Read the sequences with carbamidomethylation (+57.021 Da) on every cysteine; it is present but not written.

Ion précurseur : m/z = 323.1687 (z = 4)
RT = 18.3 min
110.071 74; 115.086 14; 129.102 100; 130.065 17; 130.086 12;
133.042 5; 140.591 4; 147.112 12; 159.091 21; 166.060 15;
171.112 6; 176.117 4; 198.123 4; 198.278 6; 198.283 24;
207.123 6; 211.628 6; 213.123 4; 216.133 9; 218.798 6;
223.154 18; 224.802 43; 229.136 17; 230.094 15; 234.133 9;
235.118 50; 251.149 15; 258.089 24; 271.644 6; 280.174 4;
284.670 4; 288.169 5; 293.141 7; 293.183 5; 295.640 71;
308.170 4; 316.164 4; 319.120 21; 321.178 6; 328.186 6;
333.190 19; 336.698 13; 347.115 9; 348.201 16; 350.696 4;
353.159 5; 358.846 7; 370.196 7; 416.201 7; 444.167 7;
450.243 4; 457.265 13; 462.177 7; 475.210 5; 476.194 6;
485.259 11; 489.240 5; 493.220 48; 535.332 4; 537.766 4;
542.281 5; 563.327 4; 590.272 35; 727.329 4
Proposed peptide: SKPHIHPCWK (confidence 0.99)
Mods: only the fixed ones
Monoisotopic mass: 1288.6499 Da
Precursor mass error: -3.3 ppm
Bond coverage: 8 of 9
Source protein: RING finger and SPRY domain-containing protein 1 (RSPRY1, Q96DX4)
Residues: 414-423
Protein's organism: Homo sapiens
Neutral mass: 1288.646 Da
Interpreted peaks: 129.10 (y1-H2O), 110.07 (imm. H), 295.64 (y4(2+)), 493.22 (y3), 590.27 (y4), 159.09 (imm. W), 333.19 (y2), 348.20 (int. PHI), 147.11 (y1), 130.09 (y1-NH3), 485.26 (int. PHIH), 234.13 (b6(3+)), 216.13 (b2), 358.85 (y8(3+)), 444.17 (int. PCW), 476.19 (y3-NH3), 489.24 (y7(2+)), 133.04 (imm. C(cam)), 475.21 (y3-H2O), 198.12 (b2-H2O), 727.33 (y5), 316.16 (y2-NH3), 450.24 (b4), 535.33 (a5), 537.77 (y8(2+)), 563.33 (b5), 350.70 (b6(2+))

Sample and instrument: The origin of the sample is Homo sapiens. The sample: strain: HEK293; material: cells; method: SILAC labelling; fraction: 08. The digest was prepared with trypsin. Fragmentation: HCD.